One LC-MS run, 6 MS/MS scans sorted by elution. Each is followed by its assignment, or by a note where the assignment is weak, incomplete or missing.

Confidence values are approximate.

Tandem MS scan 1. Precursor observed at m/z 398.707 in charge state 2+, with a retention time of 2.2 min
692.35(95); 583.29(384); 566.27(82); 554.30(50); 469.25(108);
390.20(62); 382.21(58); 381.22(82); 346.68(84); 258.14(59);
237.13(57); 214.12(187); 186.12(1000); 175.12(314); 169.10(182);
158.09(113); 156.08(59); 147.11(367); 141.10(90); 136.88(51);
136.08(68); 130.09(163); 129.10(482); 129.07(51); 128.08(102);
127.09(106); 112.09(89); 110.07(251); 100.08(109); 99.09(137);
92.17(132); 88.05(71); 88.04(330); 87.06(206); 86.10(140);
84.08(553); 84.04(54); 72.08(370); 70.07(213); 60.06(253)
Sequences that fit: no peptide assigned

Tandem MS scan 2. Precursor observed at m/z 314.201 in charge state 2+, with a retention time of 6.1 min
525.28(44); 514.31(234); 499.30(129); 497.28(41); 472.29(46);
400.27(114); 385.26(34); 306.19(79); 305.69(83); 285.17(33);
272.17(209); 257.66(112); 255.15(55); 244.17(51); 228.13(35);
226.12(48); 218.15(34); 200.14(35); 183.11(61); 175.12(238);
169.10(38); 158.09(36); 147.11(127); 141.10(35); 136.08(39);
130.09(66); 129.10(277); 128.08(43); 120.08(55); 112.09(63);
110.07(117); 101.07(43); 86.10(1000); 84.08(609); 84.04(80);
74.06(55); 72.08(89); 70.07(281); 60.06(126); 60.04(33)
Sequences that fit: no peptide assigned

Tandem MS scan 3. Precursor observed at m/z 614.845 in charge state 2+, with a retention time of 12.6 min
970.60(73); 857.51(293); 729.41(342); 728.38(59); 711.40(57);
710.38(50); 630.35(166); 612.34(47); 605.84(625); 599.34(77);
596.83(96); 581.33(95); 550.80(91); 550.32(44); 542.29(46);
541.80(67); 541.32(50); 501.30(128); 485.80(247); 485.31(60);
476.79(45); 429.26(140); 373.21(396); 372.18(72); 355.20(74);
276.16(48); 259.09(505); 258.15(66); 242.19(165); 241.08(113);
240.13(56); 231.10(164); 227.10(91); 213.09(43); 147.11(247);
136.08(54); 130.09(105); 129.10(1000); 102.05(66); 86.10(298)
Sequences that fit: {"EEIKVEKPEK": "99%"}
Peak identities:
ion	m/z
immonium L/I	86.10
a1	102.05
y1-H2O	129.10
y1-NH3	130.09
y1	147.11
int. PE	227.10
a2	231.10
b2-H2O	241.08
int. IK	242.19
y2-H2O	258.15
b2	259.09
y2	276.16
y3-H2O	355.20
b3	372.18
y3	373.21
y7^2	429.26
y8-H2O^2	476.79
int. KVEK	485.31
y8^2	485.80
y4	501.30
y9-H2O^2	541.32
y9^2	550.32
b5-H2O	581.33
b5	599.34
prec-H2O^2	605.84
y5-H2O	612.34
y5	630.35
b6-H2O	710.38
y6-H2O	711.40
b6	728.38
y6	729.41
y7	857.51
y8	970.60

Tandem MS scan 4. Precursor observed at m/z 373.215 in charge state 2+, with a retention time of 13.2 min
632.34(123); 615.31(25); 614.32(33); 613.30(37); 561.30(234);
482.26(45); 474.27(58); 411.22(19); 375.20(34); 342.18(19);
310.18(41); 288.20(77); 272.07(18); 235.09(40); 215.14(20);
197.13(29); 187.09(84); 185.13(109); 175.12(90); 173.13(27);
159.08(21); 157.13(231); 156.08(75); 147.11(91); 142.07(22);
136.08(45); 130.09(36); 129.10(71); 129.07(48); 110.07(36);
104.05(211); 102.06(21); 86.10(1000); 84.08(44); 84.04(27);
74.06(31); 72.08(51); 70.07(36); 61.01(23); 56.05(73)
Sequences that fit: {"LASGELR": "99%"}
Peak identities:
ion	m/z
immonium E-H2O	84.04
immonium L/I	86.10
immonium E	102.06
a2	157.13
int. AS	159.08
y1	175.12
b2	185.13
y2	288.20
y4	474.27
y5	561.30
y6-H2O	614.32
y6-NH3	615.31
y6	632.34

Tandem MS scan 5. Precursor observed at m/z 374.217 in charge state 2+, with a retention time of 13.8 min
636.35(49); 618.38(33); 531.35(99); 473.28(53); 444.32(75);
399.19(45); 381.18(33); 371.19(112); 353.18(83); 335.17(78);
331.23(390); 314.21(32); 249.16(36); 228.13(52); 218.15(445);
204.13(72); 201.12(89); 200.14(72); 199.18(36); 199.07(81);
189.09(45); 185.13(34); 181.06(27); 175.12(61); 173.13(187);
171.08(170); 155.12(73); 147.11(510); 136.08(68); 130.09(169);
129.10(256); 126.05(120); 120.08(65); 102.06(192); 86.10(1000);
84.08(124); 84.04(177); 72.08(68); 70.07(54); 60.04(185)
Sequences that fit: {"ESSILAK": "99%"}
Peak identities:
ion	m/z
immonium S	60.04
immonium E-H2O	84.04
immonium K-NH3	84.08
immonium L/I	86.10
a1	102.06
y1-H2O	129.10
y1-NH3	130.09
y1	147.11
int. LA	185.13
a2	189.09
b2-H2O	199.07
y2-H2O	200.14
y2-NH3	201.12
y2	218.15
y3-NH3	314.21
y3	331.23
b4-H2O	399.19
y4	444.32
y5	531.35
y6	618.38

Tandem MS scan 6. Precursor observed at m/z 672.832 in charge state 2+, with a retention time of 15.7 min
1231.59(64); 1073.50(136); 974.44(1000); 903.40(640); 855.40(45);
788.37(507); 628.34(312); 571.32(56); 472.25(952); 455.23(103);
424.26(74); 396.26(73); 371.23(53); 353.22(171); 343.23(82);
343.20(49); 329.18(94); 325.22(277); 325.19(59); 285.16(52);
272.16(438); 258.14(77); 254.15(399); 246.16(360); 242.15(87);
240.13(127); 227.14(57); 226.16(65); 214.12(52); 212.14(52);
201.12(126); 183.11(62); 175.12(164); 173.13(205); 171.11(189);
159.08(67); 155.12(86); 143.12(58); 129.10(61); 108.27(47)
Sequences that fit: {"LGTVADC(+57.02)GVPEAR": "99%"}
Peak identities:
ion	m/z
a2	143.12
int. GT	159.08
b2	171.11
int. TV-CO	173.13
y1	175.12
int. TV-H2O	183.11
int. TV	201.12
int. GTV-H2O	240.13
y2	246.16
b3-H2O	254.15
int. GTV	258.14
b3	272.16
int. GTVA	329.18
a4	343.23
b4-H2O	353.22
b4	371.23
b5-H2O	424.26
y4-NH3	455.23
y4	472.25
y5	571.32
y6	628.34
y7	788.37
b9-H2O	855.40
y8	903.40
y9	974.44
y10	1073.50

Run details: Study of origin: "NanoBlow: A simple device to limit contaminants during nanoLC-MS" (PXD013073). The analysed material came from Mus musculus. Recorded for this sample: material: brain tryptic digest; dose: 500 ng peptide injected. The proteins underwent trypsin digestion. Which instrument and fragmentation? Q Exactive and HCD.